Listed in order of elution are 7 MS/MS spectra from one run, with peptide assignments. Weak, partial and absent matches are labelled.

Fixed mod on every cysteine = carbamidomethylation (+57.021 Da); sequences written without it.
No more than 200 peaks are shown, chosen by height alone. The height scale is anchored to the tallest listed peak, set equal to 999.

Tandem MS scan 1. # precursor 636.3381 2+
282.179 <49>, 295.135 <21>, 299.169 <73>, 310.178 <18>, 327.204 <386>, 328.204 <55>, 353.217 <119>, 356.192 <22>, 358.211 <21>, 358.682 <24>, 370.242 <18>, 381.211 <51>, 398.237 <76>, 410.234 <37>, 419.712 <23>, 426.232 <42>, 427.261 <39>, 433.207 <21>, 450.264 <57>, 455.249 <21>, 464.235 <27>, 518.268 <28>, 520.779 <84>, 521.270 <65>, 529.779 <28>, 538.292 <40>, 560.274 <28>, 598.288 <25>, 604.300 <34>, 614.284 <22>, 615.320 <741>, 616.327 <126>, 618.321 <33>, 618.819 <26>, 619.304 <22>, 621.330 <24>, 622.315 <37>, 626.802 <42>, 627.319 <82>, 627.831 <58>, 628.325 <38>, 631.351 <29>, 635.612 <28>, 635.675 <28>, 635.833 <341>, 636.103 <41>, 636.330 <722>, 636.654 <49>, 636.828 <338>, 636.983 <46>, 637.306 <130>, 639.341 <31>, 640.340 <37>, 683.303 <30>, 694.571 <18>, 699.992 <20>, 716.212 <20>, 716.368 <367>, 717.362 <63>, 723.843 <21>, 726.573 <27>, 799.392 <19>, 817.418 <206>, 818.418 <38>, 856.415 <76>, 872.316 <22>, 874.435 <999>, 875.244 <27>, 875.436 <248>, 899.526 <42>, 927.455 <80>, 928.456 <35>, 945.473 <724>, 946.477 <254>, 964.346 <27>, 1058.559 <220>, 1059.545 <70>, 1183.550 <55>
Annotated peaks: 518.27 y5, 615.32 y6, 716.37 y7, 358.68 y7^2, 817.42 y8, 874.44 y9, 945.47 y10, 1058.56 y11, 529.78 y11^2, 327.20 b3, 398.24 b4, 598.29 y6-NH3, 927.46 y10-H2O, 464.24 y10-H2O^2, 520.78 y11-H2O^2, 521.27 y11-NH3^2, 310.18 b3-NH3, 381.21 b4-NH3, 538.29 b6-H2O, 639.34 b7-H2O, 370.24 a4, 627.83 prec-NH3^2, 299.17 int NLA, 356.19 int NLAG, 328.20 b3 isotope, 616.33 y6 isotope, 818.42 y8 isotope, 875.44 y9 isotope, 928.46 y10-H2O isotope, 946.48 y10 isotope
Rank 1: VNLAGTTPSGQAR
Reliability: high
Alternative assignments: nothing close
Chemical formula: C52H90N18O19
Monoisotopic mass: 1270.6630 Da
Measured neutral mass: 1270.662 Da
Order not shown by the fragments: V1-N2, S9-R13

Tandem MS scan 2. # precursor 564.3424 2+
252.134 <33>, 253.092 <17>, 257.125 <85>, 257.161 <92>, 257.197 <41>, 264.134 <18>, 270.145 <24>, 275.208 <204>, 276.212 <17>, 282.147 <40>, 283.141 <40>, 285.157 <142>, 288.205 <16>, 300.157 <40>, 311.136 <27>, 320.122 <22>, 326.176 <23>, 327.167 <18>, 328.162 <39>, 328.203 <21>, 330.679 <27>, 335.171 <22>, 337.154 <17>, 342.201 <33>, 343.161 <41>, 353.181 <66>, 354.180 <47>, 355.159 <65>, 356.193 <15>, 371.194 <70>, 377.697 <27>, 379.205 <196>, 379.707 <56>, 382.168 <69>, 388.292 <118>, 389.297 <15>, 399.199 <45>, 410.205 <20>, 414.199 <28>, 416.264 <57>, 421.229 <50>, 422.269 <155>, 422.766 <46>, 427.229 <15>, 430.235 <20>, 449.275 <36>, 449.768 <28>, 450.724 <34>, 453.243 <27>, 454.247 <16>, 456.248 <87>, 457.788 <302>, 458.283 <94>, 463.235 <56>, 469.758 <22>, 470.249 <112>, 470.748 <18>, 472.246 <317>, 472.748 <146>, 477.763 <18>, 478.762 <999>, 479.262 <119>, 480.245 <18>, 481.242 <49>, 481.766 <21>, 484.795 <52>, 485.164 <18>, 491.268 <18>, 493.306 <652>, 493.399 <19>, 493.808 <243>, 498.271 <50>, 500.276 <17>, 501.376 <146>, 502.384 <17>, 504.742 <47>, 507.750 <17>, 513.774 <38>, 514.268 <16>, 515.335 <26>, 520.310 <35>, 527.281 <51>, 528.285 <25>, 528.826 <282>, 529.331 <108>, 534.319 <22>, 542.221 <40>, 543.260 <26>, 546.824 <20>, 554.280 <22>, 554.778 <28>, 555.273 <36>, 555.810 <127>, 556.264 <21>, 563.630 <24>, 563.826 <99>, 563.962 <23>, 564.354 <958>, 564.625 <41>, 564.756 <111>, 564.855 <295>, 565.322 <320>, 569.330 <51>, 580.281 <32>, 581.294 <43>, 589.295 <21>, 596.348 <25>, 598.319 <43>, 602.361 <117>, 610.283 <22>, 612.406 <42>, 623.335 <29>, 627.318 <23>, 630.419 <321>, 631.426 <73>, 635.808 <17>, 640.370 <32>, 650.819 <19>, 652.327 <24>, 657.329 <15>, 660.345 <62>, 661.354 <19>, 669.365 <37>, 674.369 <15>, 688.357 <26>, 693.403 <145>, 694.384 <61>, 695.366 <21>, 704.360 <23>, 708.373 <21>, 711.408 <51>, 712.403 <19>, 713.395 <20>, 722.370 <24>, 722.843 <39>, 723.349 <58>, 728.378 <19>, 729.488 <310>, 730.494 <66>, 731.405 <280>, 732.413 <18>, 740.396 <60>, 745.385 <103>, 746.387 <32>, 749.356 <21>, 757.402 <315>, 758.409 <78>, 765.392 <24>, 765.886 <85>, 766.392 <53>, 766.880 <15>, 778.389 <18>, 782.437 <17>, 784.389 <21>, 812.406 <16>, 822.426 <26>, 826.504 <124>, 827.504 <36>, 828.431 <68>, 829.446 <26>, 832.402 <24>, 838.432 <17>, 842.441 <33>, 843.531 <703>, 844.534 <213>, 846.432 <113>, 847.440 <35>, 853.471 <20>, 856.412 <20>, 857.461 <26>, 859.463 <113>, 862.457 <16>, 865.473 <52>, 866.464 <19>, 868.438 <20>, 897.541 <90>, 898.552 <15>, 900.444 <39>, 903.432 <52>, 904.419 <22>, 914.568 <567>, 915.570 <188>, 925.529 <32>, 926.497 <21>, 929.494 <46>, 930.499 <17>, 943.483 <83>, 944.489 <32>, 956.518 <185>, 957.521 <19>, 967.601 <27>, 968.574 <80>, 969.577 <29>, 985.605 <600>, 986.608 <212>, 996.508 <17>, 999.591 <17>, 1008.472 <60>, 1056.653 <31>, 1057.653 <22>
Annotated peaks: 275.21 y2, 388.29 y3, 501.38 y4, 630.42 y5, 729.49 y6, 843.53 y7, 422.27 y7^2, 914.57 y8, 457.79 y8^2, 985.61 y9, 493.31 y9^2, 528.83 y10^2, 285.16 b4, 399.20 b5, 498.27 b6, 740.40 b8, 853.47 b9, 257.20 y2-H2O, 612.41 y5-H2O, 826.50 y7-NH3, 897.54 y8-NH3, 449.28 y8-NH3^2, 967.60 y9-H2O, 968.57 y9-NH3, 484.80 y9-NH3^2, 520.31 y10-NH3^2, 481.24 b6-NH3, 610.28 b7-NH3, 257.16 a4, 712.40 a8, 257.13 int AAN, 328.16 int AAAN, 342.20 int VEL, 343.16 int NVE, 356.19 int AANV, 414.20 int ANVE, 456.25 int NVEL, 276.21 y2 isotope, 389.30 y3 isotope, 422.77 y7^2 isotope, 493.81 y9^2 isotope, 502.38 y4 isotope, 529.33 y10^2 isotope, 631.43 y5 isotope, 730.49 y6 isotope, 827.50 y7-NH3 isotope, 844.53 y7 isotope, 898.55 y8-NH3 isotope, 915.57 y8 isotope, 969.58 y9-NH3 isotope, 986.61 y9 isotope
Rank 1: AAAANVELLKK
Reliability: high
Alternative assignments: nothing close
Chemical formula: C50H90N14O15
Monoisotopic mass: 1126.6710 Da
Measured neutral mass: 1126.670 Da
Order not shown by the fragments: none

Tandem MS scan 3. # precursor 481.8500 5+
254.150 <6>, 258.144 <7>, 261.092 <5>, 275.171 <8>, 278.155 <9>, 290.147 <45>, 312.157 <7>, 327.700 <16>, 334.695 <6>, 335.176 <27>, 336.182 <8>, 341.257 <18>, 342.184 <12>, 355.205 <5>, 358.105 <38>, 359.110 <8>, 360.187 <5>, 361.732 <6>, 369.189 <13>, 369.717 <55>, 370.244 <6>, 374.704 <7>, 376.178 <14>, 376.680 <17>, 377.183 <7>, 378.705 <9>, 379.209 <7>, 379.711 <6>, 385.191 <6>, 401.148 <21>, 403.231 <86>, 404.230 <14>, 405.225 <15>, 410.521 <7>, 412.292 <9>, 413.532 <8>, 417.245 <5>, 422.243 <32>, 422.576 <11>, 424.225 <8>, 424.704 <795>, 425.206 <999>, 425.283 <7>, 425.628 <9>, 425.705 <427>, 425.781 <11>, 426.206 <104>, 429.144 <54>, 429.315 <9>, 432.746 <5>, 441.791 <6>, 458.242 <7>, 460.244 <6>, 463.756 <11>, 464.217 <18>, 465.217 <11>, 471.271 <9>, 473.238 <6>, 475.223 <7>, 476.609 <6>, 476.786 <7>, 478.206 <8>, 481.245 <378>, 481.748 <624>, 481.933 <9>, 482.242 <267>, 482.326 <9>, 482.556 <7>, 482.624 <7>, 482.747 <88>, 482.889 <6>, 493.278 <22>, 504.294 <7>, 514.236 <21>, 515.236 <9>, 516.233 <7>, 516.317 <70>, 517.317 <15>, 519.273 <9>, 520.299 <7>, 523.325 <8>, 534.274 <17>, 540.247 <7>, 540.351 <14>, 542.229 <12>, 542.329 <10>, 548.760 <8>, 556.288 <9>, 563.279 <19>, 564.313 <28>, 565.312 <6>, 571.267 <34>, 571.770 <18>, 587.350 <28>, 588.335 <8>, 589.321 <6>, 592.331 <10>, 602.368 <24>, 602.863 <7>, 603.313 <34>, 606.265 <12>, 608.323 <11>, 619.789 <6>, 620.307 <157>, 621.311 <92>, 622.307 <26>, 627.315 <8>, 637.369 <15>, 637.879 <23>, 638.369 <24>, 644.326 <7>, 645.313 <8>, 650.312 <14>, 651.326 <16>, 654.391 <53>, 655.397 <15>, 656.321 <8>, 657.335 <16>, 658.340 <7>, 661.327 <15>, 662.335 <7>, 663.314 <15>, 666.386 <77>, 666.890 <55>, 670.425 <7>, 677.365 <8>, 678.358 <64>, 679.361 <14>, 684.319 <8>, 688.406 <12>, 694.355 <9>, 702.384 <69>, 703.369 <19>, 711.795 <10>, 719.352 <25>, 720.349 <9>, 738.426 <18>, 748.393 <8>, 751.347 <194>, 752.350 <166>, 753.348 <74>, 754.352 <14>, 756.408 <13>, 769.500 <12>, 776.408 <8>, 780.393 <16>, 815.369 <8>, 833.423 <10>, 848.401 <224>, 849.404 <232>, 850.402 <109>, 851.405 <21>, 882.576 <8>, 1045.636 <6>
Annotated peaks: 556.29 y6, 657.34 y7, 756.41 y8, 378.71 y8^2, 463.76 y10^2, 520.30 y11^2, 422.24 y13^3, 258.14 b2, 694.36 b6, 514.24 b9^2, 571.27 b10^2, 619.79 b11^2, 413.53 b11^3, 312.16 b3-NH3, 379.21 y8^2 isotope, 379.71 y8^2 2nd isotope, 422.58 y13^3 isotope, 571.77 b10^2 isotope, 658.34 y7 isotope
Rank 1: KEAEHVEGFNPQLAVVTHAGGSK
Reliability: low
Alternative assignments: nothing close
Measured neutral mass: 2404.214 Da
Probably co-isolated: IPMGVEGMK, charge 2, m/z 481.25; its peaks: 278.16 y2, 335.18 y3, 342.18 b3, 464.22 y4, 620.31 y6, 627.32 b6, 751.35 y7, 848.40 y8

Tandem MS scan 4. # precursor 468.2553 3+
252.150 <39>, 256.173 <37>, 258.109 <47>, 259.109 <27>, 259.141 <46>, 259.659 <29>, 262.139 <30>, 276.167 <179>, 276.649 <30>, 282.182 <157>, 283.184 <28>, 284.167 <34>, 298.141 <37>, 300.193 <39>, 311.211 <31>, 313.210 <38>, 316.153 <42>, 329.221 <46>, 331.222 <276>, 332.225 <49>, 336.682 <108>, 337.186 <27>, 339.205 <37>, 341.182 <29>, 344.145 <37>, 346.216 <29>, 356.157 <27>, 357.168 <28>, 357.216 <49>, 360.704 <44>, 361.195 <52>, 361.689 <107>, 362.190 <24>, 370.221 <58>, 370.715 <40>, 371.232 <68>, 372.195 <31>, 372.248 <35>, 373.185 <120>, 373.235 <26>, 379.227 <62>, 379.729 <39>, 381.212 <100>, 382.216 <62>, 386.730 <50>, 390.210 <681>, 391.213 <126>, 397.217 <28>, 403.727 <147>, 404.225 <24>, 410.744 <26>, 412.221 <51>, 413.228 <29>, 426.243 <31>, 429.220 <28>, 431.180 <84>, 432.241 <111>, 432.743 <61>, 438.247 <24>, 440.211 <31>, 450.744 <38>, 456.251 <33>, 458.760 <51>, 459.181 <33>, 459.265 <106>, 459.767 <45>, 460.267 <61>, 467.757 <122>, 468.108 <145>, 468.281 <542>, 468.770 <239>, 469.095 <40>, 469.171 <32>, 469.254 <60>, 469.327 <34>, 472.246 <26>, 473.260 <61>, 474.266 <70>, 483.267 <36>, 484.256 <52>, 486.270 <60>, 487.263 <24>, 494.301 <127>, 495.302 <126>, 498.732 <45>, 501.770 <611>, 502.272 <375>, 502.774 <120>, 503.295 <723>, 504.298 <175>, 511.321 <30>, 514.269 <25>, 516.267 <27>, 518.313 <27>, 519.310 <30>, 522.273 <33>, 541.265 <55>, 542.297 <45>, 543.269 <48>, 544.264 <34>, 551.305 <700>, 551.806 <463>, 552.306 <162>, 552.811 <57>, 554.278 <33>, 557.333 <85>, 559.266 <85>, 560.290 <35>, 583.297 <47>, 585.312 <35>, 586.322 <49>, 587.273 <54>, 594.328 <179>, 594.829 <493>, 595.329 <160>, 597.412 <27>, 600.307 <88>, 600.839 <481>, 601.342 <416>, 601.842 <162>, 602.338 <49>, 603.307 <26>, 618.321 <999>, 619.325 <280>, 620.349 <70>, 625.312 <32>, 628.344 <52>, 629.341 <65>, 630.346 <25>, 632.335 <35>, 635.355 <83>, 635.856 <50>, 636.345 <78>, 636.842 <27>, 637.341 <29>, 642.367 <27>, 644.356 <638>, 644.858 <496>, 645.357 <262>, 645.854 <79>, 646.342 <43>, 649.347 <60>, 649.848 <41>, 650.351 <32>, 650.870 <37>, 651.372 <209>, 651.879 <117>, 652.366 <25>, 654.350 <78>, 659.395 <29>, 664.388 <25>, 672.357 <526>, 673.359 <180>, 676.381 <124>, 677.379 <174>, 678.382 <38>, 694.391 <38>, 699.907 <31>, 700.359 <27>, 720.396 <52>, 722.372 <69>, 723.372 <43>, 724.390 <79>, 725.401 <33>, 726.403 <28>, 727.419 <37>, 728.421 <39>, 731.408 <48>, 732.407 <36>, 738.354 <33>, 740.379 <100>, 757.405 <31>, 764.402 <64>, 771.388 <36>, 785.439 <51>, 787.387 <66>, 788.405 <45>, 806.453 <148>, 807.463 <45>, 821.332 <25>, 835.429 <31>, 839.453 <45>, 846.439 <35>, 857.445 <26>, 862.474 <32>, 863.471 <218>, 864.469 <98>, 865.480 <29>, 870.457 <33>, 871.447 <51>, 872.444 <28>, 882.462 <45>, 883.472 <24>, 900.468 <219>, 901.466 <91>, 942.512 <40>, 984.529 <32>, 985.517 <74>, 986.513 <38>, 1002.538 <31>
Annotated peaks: 276.17 y2, 390.21 y3, 503.30 y4, 252.15 y4^2, 618.32 y5, 731.41 y6, 846.44 y7, 329.22 b3, 557.33 b5, 672.36 b6, 336.68 b6^2, 785.44 b7, 900.47 b8, 450.74 b8^2, 259.14 y2-NH3, 372.20 y3-H2O, 373.19 y3-NH3, 486.27 y4-NH3, 600.31 y5-H2O, 311.21 b3-H2O, 654.35 b6-H2O, 882.46 b8-H2O, 298.14 int SLD-H2O, 316.15 int SLD, 344.15 int LDD, 431.18 int SLDD, 337.19 b6^2 isotope, 391.21 y3 isotope, 504.30 y4 isotope, 619.33 y5 isotope, 673.36 b6 isotope, 732.41 y6 isotope, 883.47 b8-H2O isotope, 901.47 b8 isotope
Rank 1: LKSLDDLDLNTR
Reliability: high
Alternative assignments: nothing close
Chemical formula: C59H103N17O22
Monoisotopic mass: 1401.7464 Da
Measured neutral mass: 1401.744 Da
Order not shown by the fragments: L1-S3, L4-D5, T11-R12

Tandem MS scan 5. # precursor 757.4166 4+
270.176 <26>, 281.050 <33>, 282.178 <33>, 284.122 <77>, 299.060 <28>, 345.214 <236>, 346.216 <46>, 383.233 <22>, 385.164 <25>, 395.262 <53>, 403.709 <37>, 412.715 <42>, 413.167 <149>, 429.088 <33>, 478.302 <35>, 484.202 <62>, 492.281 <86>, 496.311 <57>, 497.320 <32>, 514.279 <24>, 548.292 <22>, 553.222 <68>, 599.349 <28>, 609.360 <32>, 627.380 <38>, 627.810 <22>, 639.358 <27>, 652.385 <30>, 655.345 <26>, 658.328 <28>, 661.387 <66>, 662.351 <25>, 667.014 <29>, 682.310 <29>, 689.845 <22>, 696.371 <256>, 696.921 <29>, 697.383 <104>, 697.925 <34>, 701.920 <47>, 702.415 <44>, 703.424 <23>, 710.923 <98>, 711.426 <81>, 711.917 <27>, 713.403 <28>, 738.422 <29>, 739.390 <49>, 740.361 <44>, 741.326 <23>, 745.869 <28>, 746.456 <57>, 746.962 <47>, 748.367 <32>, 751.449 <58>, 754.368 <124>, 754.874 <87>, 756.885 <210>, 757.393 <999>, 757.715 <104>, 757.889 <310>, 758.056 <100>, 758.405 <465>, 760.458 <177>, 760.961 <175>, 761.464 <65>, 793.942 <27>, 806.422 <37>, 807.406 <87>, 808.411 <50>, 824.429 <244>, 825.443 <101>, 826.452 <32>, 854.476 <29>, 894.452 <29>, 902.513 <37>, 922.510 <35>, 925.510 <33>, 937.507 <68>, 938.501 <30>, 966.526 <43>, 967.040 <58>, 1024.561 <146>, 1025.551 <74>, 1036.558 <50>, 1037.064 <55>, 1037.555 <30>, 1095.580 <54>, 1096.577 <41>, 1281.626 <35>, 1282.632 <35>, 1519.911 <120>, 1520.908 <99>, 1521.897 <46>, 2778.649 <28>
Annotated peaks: 345.21 y3, 492.28 y4, 639.36 y5, 696.37 y6, 824.43 y7, 412.72 y7^2, 937.51 y8, 1024.56 y9, 1095.58 y10, 548.29 y10^2, 1281.63 y12, 754.37 y14^2, 395.26 b4, 496.31 b5, 922.51 b9, 661.39 b13^2, 710.92 b14^2, 1519.91 b15, 760.46 b15^2, 966.53 b19^2, 806.42 y7-H2O, 807.41 y7-NH3, 403.71 y7-H2O^2, 745.87 y14-NH3^2, 894.45 y17-NH3^2, 478.30 b5-H2O, 652.39 b13-H2O^2, 701.92 b14-H2O^2, 751.45 b15-H2O^2, 1036.56 b21-H2O^2, 282.18 int PLA, 284.12 int PEG, 413.17 int PEGE, 484.20 int PEGEA, 346.22 y3 isotope, 711.43 b14^2 isotope, 754.87 y14^2 isotope, 760.96 b15^2 isotope, 761.46 b15^2 2nd isotope, 808.41 y7-NH3 isotope, 1037.06 b21-H2O^2 isotope, 1096.58 y10 isotope, 1282.63 y12 isotope, 1520.91 b15 isotope
Rank 1: LPLATPTLDKATVVVPEGEASIQGFFPTK
Reliability: high
Alternative assignments: nothing close
Chemical formula: C140H224N32O42
Monoisotopic mass: 3025.6376 Da
Measured neutral mass: 3025.637 Da
Order not shown by the fragments: L1-A4, P6-D9, K10-V13, P16-E17, G18-E19, P27-K29

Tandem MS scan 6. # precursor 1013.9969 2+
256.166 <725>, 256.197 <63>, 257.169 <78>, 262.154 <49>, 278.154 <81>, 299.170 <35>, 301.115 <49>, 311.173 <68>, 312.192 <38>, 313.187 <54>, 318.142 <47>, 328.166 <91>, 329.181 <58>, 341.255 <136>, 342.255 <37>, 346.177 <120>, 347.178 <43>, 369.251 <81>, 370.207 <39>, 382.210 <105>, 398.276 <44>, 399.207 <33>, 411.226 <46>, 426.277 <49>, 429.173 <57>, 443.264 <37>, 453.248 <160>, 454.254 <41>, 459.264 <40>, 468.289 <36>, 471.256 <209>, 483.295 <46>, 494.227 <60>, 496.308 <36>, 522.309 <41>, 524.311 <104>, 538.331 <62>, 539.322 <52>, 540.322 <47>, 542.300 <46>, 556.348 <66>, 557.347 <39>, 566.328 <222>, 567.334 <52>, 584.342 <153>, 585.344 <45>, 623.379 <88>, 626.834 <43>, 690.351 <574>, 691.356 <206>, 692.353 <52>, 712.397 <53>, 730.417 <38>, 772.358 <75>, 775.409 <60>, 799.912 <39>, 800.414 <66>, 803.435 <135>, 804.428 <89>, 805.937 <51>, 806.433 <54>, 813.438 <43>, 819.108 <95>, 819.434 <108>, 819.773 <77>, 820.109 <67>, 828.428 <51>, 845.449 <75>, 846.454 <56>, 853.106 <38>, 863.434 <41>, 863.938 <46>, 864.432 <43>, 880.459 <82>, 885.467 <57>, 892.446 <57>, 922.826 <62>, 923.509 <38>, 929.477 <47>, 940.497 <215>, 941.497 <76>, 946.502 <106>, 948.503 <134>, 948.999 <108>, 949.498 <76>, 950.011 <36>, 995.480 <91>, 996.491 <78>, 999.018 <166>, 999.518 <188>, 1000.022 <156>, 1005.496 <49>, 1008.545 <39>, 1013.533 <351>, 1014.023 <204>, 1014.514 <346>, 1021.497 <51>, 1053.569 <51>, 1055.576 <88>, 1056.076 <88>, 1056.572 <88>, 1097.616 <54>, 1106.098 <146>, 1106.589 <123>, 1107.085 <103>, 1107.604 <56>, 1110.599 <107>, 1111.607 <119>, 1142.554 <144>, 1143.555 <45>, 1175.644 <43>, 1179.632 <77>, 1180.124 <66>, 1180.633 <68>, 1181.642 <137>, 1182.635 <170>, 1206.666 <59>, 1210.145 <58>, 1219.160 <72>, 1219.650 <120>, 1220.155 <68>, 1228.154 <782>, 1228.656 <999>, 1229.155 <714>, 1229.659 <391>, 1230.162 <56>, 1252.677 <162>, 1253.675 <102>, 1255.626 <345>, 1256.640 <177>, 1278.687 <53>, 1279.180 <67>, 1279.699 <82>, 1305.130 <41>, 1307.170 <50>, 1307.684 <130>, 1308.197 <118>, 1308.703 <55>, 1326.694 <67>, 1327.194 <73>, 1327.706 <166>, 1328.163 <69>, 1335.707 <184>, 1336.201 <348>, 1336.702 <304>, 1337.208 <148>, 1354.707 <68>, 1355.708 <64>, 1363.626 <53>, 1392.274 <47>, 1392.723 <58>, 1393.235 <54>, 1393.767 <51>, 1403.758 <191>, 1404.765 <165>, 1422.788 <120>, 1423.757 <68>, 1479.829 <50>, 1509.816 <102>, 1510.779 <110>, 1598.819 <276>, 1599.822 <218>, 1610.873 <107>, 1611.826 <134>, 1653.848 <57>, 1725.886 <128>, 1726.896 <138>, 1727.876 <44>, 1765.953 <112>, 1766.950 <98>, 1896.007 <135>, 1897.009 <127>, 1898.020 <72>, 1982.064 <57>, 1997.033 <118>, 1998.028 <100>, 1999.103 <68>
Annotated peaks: 262.15 y2, 522.31 y4, 880.46 y8, 995.48 y9, 1142.55 y10, 1255.63 y11, 1354.71 y12, 1598.82 y14, 799.91 y14^2, 301.12 b4, 429.17 b5, 772.36 b8, 863.43 y8-NH3, 1005.50 prec-NH3^2, 800.41 y14^2 isotope, 864.43 y8-NH3 isotope, 996.49 y9 isotope, 1143.56 y10 isotope, 1256.64 y11 isotope, 1355.71 y12 isotope, 1599.82 y14 isotope
Rank 1: AGGDQPFVLFDEAGTFLSR
Reliability: fairly high
Alternative assignments: nothing close
Chemical formula: C92H135N23O29
Monoisotopic mass: 2025.9796 Da
Measured neutral mass: 2025.979 Da
Order not shown by the fragments: A1-D4, P6-F7, E12-T15, F16-L17, S18-R19
Probably co-isolated: LAALGGTPFTLTGLDTSGLAAGLHLPVSEMK, charge 3, m/z 1013.55; its peaks: 256.17 b3, 278.15 y2, 369.25 b4, 483.30 b6, 494.23 y4, 584.34 b7, 690.35 y6, 803.44 y7, 940.50 y8, 1110.60 y10, 1181.64 y11, 1252.68 y12, 1422.79 y14, 1509.82 y15, 1725.89 y17, 1997.03 y20

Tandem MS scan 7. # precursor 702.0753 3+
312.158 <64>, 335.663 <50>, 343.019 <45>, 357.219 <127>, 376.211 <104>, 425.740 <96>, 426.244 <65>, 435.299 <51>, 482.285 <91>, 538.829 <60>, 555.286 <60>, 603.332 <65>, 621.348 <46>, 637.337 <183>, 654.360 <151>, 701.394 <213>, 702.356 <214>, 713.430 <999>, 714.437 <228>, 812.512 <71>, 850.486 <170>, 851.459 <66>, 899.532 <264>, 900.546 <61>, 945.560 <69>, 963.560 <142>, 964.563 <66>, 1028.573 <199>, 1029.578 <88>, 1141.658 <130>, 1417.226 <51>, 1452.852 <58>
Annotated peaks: 713.43 y7, 357.22 y7^2, 899.53 y9, 1028.57 y10, 1141.66 y11, 555.29 b6, 654.36 b7, 850.49 b9, 963.56 b10, 637.34 b7-NH3, 945.56 b10-H2O, 714.44 y7 isotope, 964.56 b10 isotope, 1029.58 y10 isotope
Rank 1: QAVAANVPVLLESVPSLLGAR
Reliability: low
Alternative assignments: QAVAANVPVLLESVPSILGAR, low
These differ only by I and L, which have the same mass.
Measured neutral mass: 2103.204 Da

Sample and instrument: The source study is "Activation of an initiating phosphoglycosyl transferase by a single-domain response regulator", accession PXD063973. The sample derives from Myxococcus xanthus DK 1622. Recorded for this sample: strain: DK1622 background; material: cells. Proteins were cut into peptides with trypsin. Acquisition: HCD on Orbitrap Exploris 480.